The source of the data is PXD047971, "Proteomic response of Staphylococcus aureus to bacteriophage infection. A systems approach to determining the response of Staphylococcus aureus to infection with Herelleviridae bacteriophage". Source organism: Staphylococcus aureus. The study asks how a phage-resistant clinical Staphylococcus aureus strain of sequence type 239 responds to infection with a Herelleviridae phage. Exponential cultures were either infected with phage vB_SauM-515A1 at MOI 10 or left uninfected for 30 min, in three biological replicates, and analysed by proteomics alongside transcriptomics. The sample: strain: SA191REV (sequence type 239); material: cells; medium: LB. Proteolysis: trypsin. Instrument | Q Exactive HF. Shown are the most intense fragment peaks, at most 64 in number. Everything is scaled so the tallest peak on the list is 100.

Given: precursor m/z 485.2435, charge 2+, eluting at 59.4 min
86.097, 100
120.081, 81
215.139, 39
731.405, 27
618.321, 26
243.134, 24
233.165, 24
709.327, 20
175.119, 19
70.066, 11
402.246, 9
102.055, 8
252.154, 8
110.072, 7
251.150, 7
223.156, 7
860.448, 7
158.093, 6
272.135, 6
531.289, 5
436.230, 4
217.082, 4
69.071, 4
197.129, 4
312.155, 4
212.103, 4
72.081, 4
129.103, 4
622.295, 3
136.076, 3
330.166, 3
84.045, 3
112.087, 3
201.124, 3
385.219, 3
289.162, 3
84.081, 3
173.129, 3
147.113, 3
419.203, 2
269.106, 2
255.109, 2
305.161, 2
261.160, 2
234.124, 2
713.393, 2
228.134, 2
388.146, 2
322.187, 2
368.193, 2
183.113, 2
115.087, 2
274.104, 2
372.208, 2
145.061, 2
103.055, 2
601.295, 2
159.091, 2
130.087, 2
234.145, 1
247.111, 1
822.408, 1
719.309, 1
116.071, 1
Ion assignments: 175.119 -> y1, 322.187 -> y2, 436.230 -> y3, 622.295 -> y5, 709.327 -> y6, 822.408 -> y7, 261.160 -> b2, 158.093 -> y1-NH3, 305.161 -> y2-NH3, 419.203 -> y3-NH3, 233.165 -> a2, 145.061 -> int(SG), 173.129 -> int(LS-CO), 183.113 -> int(LS-H2O), 201.124 -> int(LS), 274.104 -> int(SGE), 388.146 -> int(SGEN), 84.045 -> imm(E-H2O), 86.097 -> imm(L/I), 102.055 -> imm(E), 112.087 -> imm(R-NH3), 120.081 -> imm(F)
Candidate: FLSGENFR
Match confidence: strong, 85%
Elemental formula: C44H64N12O13
Share of listed intensity explained: 53%
Observed mass: 968.472 Da
Termini: one end was not made by the enzyme